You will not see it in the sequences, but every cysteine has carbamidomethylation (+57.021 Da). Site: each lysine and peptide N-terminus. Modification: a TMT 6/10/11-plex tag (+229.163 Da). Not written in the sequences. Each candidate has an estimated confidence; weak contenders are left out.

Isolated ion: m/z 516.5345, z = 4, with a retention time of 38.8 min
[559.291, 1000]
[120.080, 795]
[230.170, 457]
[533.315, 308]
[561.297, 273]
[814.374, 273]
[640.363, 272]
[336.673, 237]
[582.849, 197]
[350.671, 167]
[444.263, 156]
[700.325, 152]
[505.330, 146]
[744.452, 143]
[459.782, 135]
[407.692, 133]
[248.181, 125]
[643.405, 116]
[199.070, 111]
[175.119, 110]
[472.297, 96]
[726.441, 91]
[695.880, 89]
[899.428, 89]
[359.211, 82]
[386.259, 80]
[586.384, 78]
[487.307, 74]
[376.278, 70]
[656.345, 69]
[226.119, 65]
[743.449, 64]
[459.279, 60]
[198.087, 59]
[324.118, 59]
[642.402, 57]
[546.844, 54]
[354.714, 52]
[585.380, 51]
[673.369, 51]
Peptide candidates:
1. VDDPQDVFKPTTSR [99%]
Mods: only the fixed ones | Molecular formula: C85[13C]8H149N21[15N]2O29 | Monoisotopic mass: 2062.1101 Da | Precursor mass error: -0.6 ppm | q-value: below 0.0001 | Protein match: SUN domain-containing protein 1 (SUN1, O94901) | Measured neutral mass: 2062.109 Da
Matched peaks: y1 (175.119) | y5 (561.297) | y6(2+) (459.782) | y7(2+) (533.315) | y8(2+) (582.849) | y9(2+) (640.363) | b2 (444.263) | b3 (559.291) | b4 (656.345) | b6 (899.428) | y10-NH3(2+) (695.880) | int PQ (226.119) | int FK (505.330) | immonium F (120.080) | cleaved tag (230.170)

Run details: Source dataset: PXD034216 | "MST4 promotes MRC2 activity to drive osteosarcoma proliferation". In terms of species, the sample is from Homo sapiens. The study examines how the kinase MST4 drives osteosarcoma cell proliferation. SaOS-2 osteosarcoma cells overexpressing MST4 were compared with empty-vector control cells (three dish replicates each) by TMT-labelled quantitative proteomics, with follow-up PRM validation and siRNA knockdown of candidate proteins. Sample conditions: strain: SaOS-2; material: osteosarcoma cells; tmt mix: MST4 overexpression and empty vector control, three replicates each. Protease for the digest: trypsin. Spectra were acquired by HCD fragmentation; the instrument was Orbitrap Fusion.